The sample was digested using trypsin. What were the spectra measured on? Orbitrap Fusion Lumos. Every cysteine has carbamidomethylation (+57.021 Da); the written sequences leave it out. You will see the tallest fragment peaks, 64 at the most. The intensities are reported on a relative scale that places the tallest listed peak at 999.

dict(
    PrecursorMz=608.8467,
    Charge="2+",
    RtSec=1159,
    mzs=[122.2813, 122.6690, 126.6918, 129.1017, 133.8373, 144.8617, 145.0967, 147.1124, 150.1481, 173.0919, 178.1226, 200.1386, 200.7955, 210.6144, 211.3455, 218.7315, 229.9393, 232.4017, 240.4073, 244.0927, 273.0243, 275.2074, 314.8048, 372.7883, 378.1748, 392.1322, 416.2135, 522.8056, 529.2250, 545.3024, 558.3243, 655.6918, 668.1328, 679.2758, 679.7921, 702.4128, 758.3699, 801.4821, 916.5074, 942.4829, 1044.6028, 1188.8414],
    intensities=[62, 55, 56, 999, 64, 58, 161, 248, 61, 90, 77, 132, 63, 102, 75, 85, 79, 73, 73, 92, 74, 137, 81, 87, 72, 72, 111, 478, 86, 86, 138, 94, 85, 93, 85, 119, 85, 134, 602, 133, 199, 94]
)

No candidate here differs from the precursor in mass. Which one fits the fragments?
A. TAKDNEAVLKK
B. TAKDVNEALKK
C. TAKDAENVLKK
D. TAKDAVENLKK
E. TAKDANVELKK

B
Matched fragment ions of the b and y series: 10 for A, 12 for B, 10 for C, 10 for D and 10 for E.

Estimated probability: 99%
Fragment matches:
129.1017 → y1-H2O
145.0967 → a2
147.1124 → y1
173.0919 → b2
200.1386 → internal-AK
244.0927 → internal-NE
275.2074 → y2
416.2135 → b4
522.8056 → y9++
558.3243 → y10++
702.4128 → y6
758.3699 → b7
801.4821 → y7
916.5074 → y8
942.4829 → b9
1044.6028 → y9